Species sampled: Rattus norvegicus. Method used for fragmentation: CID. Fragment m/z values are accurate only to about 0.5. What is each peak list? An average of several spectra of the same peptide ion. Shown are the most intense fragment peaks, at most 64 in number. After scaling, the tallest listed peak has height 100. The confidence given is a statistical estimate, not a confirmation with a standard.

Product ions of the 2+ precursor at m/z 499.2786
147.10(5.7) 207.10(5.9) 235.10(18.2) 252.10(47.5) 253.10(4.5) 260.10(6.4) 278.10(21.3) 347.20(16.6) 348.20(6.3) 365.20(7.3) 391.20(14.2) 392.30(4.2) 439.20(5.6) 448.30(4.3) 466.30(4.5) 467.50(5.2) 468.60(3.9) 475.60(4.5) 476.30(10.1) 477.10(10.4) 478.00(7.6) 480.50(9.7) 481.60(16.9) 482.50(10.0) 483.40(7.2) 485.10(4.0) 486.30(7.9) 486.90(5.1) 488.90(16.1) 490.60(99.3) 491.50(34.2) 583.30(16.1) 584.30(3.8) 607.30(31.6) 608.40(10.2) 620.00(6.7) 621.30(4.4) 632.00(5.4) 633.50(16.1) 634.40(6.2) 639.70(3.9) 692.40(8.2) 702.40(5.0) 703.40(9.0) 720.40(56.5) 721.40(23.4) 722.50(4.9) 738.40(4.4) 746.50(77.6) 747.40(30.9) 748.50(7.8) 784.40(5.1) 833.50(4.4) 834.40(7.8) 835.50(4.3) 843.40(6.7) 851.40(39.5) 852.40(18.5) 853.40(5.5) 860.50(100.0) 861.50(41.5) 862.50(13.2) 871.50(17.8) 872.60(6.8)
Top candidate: HNLEILMK
How sure: 0.99
Could also be: none found
Modified residues: none | Monoisotopic mass: 996.5426 Da | Bond coverage: 6 of 7 | Species: Rattus norvegicus
Interpreted peaks: y1 +K 147.10, y2 +M 278.10, y3 +L 391.20, y5 +EI 633.50, y6 +L 746.50, y7 +N 860.50, b2 +HN 252.10, b3 +L 365.20, b5 +EI 607.30, b6 +L 720.40, b7 +M 851.40, y2-H2O 260.10, y4-H2O 486.30, y7-NH3 843.40, b2-NH3 235.10, b3-H2O 347.20, b4-H2O 476.30, b6-H2O 702.40, b6-NH3 703.40, b7-H2O 833.50, b7-NH3 834.40, a6 692.40, precursor-H2O^2 490.60, y3 iso1 392.30, b5 iso1 608.40, y5 iso1 634.40, b6 iso1 721.40, y6 iso1 747.40, b7-NH3 iso1 835.50, b7 iso1 852.40, y7 iso1 861.50